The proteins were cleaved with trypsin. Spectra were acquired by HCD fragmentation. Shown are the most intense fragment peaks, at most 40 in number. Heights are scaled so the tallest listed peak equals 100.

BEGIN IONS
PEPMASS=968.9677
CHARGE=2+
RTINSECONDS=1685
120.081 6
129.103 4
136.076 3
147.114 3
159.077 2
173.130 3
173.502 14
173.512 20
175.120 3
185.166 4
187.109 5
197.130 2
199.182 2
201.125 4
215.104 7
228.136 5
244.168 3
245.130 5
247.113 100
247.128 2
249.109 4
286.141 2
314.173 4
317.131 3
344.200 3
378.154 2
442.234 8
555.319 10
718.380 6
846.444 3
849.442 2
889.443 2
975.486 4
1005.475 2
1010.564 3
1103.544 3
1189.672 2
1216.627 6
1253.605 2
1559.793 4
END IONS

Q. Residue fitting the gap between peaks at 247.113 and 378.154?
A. The spacing of 131.041 matches methionine (M), whose residue mass is 131.040.

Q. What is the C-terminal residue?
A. Methionine, symbol M.

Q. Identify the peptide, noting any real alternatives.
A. DVVQLYQEQLSAQGMPM [secure]

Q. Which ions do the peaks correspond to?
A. 136.076 is imm Y, 159.077 is SA internal, 173.130 is LS-CO internal, 187.109 is a2, 201.125 is LS internal, 215.104 is b2, 228.136 is VQ internal, 247.113 is y2, 314.173 is b3, 317.131 is QGM internal, 378.154 is y3, 442.234 is b4, 555.319 is b5, 718.380 is b6, 846.444 is b7, 975.486 is b8, 1103.544 is b9, 1216.627 is b10, 1559.793 is b14

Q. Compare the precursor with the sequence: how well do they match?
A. The computed m/z is 968.9608; the error is therefore +7.1 ppm.

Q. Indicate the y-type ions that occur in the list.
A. y2 and y3.